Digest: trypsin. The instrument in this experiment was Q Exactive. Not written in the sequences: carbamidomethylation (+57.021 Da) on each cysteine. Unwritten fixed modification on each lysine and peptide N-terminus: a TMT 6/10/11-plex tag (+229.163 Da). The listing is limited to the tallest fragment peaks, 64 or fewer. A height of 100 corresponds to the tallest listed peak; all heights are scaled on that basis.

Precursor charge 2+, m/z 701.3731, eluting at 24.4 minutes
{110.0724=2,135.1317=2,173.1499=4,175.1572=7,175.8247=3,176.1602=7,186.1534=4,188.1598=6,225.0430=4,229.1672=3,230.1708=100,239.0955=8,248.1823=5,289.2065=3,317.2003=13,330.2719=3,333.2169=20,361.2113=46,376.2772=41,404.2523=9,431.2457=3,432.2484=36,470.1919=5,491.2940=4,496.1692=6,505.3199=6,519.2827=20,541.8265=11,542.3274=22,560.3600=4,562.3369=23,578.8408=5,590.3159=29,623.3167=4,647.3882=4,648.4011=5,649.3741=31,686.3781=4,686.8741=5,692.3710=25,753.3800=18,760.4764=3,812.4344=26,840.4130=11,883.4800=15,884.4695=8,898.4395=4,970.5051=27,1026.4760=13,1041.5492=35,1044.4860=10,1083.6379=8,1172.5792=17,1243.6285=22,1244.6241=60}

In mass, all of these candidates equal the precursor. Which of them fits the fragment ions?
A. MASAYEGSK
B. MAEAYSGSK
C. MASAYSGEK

Option C. Looking at matched b and y ions, we get 12 for A, 6 for B and 15 for C.

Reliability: 0.99
Assigned peaks: {"230.1708": "cleaved tag", "333.2169": "a1+", "361.2113": "b1+", "376.2772": "y1+", "404.2523": "a2+", "432.2484": "b2+", "505.3199": "y2+", "519.2827": "b3+", "562.3369": "y3+", "590.3159": "b4+", "649.3741": "y4+", "692.3710": "parent-H2O++", "753.3800": "b5+", "812.4344": "y5+", "840.4130": "b6+", "883.4800": "y6+", "970.5051": "y7+", "1026.4760": "b8+", "1041.5492": "y8+"}